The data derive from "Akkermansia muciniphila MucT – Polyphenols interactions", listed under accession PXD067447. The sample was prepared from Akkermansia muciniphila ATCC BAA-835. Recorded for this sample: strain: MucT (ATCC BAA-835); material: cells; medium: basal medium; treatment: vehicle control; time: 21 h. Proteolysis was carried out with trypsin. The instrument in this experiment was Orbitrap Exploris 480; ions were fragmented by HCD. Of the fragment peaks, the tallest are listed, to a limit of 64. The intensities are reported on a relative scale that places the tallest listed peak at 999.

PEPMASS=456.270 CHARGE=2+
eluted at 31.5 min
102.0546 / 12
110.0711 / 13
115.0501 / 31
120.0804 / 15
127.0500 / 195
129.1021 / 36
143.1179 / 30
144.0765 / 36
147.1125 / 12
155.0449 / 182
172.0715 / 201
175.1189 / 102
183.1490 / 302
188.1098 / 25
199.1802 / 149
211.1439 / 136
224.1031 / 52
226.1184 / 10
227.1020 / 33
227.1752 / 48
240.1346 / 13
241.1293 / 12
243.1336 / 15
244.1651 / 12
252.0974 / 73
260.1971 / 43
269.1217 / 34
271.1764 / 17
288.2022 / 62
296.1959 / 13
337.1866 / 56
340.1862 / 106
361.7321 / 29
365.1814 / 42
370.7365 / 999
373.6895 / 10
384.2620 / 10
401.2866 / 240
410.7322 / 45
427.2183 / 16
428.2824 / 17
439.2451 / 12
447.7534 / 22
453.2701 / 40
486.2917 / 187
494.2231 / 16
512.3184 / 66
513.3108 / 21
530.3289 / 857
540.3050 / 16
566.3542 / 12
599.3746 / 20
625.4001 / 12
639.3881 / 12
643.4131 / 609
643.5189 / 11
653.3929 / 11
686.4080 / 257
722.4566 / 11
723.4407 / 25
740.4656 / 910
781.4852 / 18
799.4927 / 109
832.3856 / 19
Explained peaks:
| m/z | ion |
|---|---|
| 102.05 | immonium E |
| 144.08 | a2 |
| 155.04 | b2-NH3 |
| 172.07 | b2 |
| 175.12 | y1 |
| 183.15 | internal PL-CO |
| 199.18 | internal LL-CO |
| 211.14 | internal PL |
| 227.18 | internal LL |
| 241.13 | a3 |
| 243.13 | internal LE |
| 252.10 | b3-NH3 |
| 269.12 | b3 |
| 271.18 | y2-NH3 |
| 288.20 | y2 |
| 340.19 | internal PLE |
| 361.73 | y6-H2O²⁺ |
| 365.18 | b4-NH3 |
| 370.74 | y6²⁺ |
| 384.26 | y3-NH3 |
| 401.29 | y3 |
| 447.75 | parent-NH3²⁺ |
| 453.27 | internal PLEL |
| 494.22 | b5-NH3 |
| 512.32 | y4-H2O |
| 530.33 | y4 |
| 566.35 | internal PLELL |
| 625.40 | y5-H2O |
| 643.41 | y5 |
| 722.46 | y6-H2O |
| 723.44 | y6-NH3 |
| 740.47 | y6 |
Top hit: GNPLELLR 99%
PTMs: none
Elemental formula: C40H70N12O12
Cleavages seen: 6 of 7
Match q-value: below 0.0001
Source protein: beta-galactosidase (Amuc_0824, B2UQC2)
Location: 942-949
Taxon: Akkermansia muciniphila
Observed mass: 910.525 Da
Order not fixed by the main ion series: G1-N2